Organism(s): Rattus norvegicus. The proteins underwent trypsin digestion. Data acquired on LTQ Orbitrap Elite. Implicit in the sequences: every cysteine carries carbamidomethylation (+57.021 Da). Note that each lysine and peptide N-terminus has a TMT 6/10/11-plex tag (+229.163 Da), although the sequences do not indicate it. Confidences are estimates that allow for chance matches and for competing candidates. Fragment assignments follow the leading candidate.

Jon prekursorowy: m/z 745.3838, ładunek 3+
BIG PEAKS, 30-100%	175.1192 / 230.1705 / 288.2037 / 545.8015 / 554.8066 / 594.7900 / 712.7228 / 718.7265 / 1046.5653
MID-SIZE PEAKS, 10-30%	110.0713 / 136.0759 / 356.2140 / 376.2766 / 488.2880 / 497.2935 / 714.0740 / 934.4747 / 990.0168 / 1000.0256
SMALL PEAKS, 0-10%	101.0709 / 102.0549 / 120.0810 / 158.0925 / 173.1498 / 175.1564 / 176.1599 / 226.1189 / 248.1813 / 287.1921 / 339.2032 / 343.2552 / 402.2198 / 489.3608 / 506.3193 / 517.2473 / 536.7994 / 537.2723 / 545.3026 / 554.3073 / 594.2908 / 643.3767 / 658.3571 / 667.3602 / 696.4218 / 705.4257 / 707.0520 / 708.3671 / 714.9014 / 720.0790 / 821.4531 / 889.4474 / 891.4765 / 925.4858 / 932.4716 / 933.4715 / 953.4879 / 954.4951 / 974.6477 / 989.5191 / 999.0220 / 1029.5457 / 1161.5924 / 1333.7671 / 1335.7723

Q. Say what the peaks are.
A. 175.1192 [y(1)+ +R], 288.2037 [y(2)+ +I], 545.3026 [y(4)+ +QE], 708.3671 [y(5)+ +Y], 821.4531 [y(6)+ +L], 1046.5653 [y(8)+ +PQ], 1161.5924 [y(9)+ +D], 287.1921 [b(1)+ +G], 537.2723 [b(5)++], 594.7900 [b(6)++ +D], 158.0925 [y(1)-NH3+], 1029.5457 [y(8)-NH3+], 925.4858 [y(13)-H3PO4++], 356.2140 [b(2)-H3PO4+], 488.2880 [b(5)-H3PO4++], 545.8015 [b(6)-H3PO4++], 658.3571 [b(8)-H3PO4++], 714.9014 [b(9)-H3PO4++], 712.7228 [prec-H3PO4+++], 226.1189 [internal PQ], 339.2032 [internal PQL], 101.0709 [imm. Q], 102.0549 [imm. E], 120.0810 [imm. F], 136.0759 [imm. Y], 230.1705 [whole tag]

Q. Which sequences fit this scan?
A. GS[Phospho]FKDDPQLYQEIR
Posterior probability: 99%

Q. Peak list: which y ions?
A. y1, y2, y4, y5, y6, y8 and y9.

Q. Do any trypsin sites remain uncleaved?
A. 1, after K4.